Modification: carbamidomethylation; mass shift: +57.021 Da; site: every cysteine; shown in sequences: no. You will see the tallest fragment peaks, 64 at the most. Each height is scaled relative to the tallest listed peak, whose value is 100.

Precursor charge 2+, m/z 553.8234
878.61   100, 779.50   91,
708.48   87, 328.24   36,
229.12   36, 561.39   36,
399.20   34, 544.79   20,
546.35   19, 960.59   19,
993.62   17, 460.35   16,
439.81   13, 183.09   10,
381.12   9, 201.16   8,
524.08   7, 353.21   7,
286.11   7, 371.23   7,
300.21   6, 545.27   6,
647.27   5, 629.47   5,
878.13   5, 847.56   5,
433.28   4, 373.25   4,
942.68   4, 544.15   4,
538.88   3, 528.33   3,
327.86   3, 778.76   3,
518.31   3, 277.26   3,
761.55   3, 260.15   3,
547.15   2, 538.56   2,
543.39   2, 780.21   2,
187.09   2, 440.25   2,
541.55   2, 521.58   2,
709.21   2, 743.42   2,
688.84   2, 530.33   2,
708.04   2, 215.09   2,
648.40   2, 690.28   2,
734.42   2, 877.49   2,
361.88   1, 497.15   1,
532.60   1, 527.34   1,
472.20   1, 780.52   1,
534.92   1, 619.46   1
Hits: {"IDVAFTSLLK": "firm, 99%"}
Mods: none
Molecular formula: C52H87N11O15
Calculated mass: 1105.6383 Da
Explained intensity: 86%
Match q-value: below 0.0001
Protein match: phosphoglycerate mutase (2,3-diphosphoglycerate-dependent) (AB1Y20_011002, A0AB34IMS7)
Location: 88-97
Taxon: Prymnesium parvum
Observed mass: 1105.632 Da
Residues whose order the peaks leave open: none
Annotated peaks:
y2 +LK	260.15
y3 +L	373.25
y4 +S	460.35
y5 +T	561.39
y6 +F	708.48
y7 +A	779.50
y8 +V	878.61
y8(2+)	439.81
y9 +D	993.62
b2 +ID	229.12
b3 +V	328.24
b4 +A	399.20
b5 +F	546.35
b6 +T	647.27
b7 +S	734.42
b8 +L	847.56
b9 +L	960.59
y5-H2O	543.39
y7-H2O	761.55
b5-H2O	528.33
b6-H2O	629.47
b9-H2O	942.68
a2	201.16
a3	300.21
a4	371.23
a5	518.31
b4-H2O or y7-H2O(2+)	381.12
prec-H2O(2+)	544.79
b5+i	547.15
b6+i	648.40

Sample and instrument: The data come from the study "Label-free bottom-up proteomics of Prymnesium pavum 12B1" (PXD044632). Sample from Prymnesium parvum. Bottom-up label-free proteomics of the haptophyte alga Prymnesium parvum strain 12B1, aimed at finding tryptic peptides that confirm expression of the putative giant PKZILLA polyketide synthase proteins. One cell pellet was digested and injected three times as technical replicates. Sample details: strain: 12B1; material: lyophilized cell pellet; extract: tryptic peptides (urea/SDS lysate). Digestion of the proteins employed trypsin. Setup: Orbitrap Fusion, CID. The fragment scans are low resolution (about ±0.5 m/z).